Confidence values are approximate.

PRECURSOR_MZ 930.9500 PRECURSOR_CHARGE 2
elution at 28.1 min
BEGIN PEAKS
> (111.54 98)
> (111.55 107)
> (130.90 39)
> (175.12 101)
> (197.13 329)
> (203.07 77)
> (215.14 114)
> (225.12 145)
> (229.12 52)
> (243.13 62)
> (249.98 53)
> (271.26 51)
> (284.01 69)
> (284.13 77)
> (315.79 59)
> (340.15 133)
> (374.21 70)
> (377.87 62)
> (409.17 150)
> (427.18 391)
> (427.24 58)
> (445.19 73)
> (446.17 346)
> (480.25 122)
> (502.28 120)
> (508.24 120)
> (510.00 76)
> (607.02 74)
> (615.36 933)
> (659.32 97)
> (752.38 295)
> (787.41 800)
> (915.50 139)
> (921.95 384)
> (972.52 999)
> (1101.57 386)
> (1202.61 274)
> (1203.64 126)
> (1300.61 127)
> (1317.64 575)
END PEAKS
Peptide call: EIDSVDTEGKGDIQQAR (99%)
PTMs: none; Elemental formula: C75H125N23O32; Error: -0.4 ppm; Share of listed intensity explained: 75%; Source protein: BAG family molecular chaperone regulator 5 (BAG5, Q9UL15); Protein positions: 52-68; Neutral mass: 1859.885 Da; Stretches of unproven order: E1-I2, G11-D12, Q15-A16
Peak annotations:
* 175.12 = y1
* 203.07 = int(DS)
* 215.14 = a2
* 225.12 = b2-H2O
* 243.13 = b2
* 340.15 = b3-H2O
* 374.21 = y3
* 427.18 = b4-H2O
* 445.19 = b4
* 502.28 = y4
* 615.36 = y5
* 659.32 = y12^2
* 752.38 = y14^2
* 787.41 = y7
* 915.50 = y8
* 921.95 = precursor-H2O^2
* 972.52 = y9
* 1101.57 = y10
* 1202.61 = y11
* 1300.61 = y12-NH3
* 1317.64 = y12

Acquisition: Sample: Homo sapiens. Note that fragmentation was by HCD.